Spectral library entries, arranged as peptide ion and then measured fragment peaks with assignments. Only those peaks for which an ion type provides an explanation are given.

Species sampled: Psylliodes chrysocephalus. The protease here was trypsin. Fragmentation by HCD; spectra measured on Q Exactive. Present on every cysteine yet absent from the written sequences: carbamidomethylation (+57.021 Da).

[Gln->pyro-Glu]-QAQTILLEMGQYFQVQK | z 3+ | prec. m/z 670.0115
147.112 ... 0.30 y1
155.081 ... 0.05 a2
183.077 ... 0.12 b2
186.088 ... 0.15 int(GQ)
187.144 ... 0.08 int(TI-CO)
199.180 ... 0.42 int(IL-CO)
200.104 ... 0.07 int(AQ)
215.139 ... 0.24 int(TI)
227.176 ... 0.29 int(IL)
228.134 ... 0.05 int(QV)
243.134 ... 0.18 int(LE)
257.161 ... 0.07 y2-H2O
258.144 ... 0.20 y2-NH3
275.171 ... 0.13 y2
276.135 ... 0.07 int(FQ)
311.135 ... 0.47 b3
317.126 ... 0.06 int(MGQ)
328.223 ... 0.07 int(TIL)
374.240 ... 0.20 y3
384.184 ... 0.05 a4
394.172 ... 1.00 b4-H2O
412.181 ... 0.49 b4
485.276 ... 0.06 y4-NH3
497.268 ... 0.06 a5
502.297 ... 0.23 y4
507.257 ... 0.60 b5-H2O
525.264 ... 0.31 b5
620.336 ... 0.07 b6-H2O
638.351 ... 0.21 b6
649.365 ... 0.44 y5
751.439 ... 0.05 b7
812.428 ... 0.54 y6
862.456 ... 0.05 b8-H2O
980.473 ... 0.06 y8-NH3
997.508 ... 0.38 y8
1128.544 ... 0.20 y9
1257.585 ... 0.20 y10
1370.675 ... 0.05 y11
P(correct): 0.99